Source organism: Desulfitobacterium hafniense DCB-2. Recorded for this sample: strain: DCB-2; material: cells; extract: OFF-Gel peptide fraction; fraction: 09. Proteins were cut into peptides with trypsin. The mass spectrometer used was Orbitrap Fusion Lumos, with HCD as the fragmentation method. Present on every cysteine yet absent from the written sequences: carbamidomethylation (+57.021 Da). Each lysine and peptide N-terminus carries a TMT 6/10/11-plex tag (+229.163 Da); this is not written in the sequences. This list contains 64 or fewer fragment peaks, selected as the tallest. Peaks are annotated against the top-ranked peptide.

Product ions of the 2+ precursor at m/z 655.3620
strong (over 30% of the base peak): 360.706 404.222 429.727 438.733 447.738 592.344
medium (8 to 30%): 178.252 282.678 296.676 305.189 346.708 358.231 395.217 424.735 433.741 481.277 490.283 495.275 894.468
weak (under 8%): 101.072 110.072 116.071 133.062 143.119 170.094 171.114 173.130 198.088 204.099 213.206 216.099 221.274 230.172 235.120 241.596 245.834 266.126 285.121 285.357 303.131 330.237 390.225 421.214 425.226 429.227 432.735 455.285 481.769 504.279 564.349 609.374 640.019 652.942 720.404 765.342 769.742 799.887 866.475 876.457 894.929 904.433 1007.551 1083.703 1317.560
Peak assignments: 101.072 -> imm(Q), 110.072 -> imm(H), 133.062 -> y2, 143.119 -> internal-VA-28, 171.114 -> internal-VA, 198.088 -> internal-QS-18, 204.099 -> y3, 216.099 -> internal-QS, 230.172 -> intact tag, 235.120 -> internal-PH, 266.126 -> internal-HQ, 285.121 -> internal-QSS-18, 303.131 -> internal-QSS, 330.237 -> a1, 358.231 -> b1, 395.217 -> b5-18^2+, 404.222 -> b5^2+, 438.733 -> b6-18^2+, 447.738 -> b6^2+, 455.285 -> b2, 495.275 -> b7-18^2+, 504.279 -> b7^2+, 564.349 -> a3, 592.344 -> b3, 720.404 -> b4, 866.475 -> a6, 876.457 -> b6-18, 894.468 -> b6, 1007.551 -> b7
Best match: QPHQSSIVAGG (confidence 99%)
Modified residues: only the fixed ones
Explained intensity: 56%
Backbone bonds with an ion: 9 of 10
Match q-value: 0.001
Species: Desulfitobacterium hafniense
Observed mass: 1308.709 Da
Order taken from the database: none